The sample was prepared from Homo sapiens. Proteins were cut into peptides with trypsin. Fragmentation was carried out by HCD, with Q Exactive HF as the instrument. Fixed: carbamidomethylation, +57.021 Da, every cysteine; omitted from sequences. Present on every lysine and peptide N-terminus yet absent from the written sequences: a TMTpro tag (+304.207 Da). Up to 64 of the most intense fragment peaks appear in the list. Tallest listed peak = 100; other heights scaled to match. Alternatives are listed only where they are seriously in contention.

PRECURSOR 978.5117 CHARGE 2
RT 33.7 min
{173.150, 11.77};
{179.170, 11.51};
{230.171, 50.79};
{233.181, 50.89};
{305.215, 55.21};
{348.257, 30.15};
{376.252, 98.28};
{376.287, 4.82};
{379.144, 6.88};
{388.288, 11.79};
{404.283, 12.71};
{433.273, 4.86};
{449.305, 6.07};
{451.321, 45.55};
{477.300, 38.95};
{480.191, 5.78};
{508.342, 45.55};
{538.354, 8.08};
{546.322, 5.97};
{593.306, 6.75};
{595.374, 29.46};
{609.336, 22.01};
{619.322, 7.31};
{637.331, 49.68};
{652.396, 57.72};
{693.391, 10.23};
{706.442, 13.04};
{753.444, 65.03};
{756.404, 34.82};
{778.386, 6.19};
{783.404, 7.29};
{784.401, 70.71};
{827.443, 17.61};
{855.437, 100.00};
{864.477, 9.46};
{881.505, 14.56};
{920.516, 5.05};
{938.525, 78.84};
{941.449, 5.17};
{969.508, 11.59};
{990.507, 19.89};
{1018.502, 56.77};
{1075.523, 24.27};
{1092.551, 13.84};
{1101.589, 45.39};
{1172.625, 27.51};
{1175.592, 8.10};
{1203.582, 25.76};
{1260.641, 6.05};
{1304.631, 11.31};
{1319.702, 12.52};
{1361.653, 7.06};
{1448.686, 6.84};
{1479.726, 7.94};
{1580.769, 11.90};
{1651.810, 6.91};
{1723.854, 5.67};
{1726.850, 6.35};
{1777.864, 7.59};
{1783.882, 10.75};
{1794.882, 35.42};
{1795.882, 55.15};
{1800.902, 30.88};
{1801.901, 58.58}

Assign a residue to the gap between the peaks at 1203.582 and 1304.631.
Here the gap is 101.049, a match for threonine (T) with its residue mass of 101.048.

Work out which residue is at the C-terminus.
Residue: lysine (K).

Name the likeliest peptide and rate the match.
ATCFAYGQTGSGK - 99%

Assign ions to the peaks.
305.215 tag ion
348.257 a1
376.252 b1
379.144 internal-CFA
449.305 a2
451.321 y1
477.300 b2
480.191 internal-TCFA
508.342 y2
595.374 y3
609.336 a3
619.322 b3-H2O
637.331 b3
652.396 y4
753.444 y5
756.404 a4
784.401 b4
827.443 a5
855.437 b5
864.477 y6-NH3
881.505 y6
920.516 y7-H2O
938.525 y7
969.508 precursor-H2O++
990.507 a6
1018.502 b6
1075.523 b7
1101.589 y8
1172.625 y9
1175.592 a8
1203.582 b8
1304.631 b9
1319.702 y10
1361.653 b10
1448.686 b11
1479.726 y11
1580.769 y12

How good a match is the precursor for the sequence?
Theoretical m/z = 978.5107, thus error = +1.0 ppm.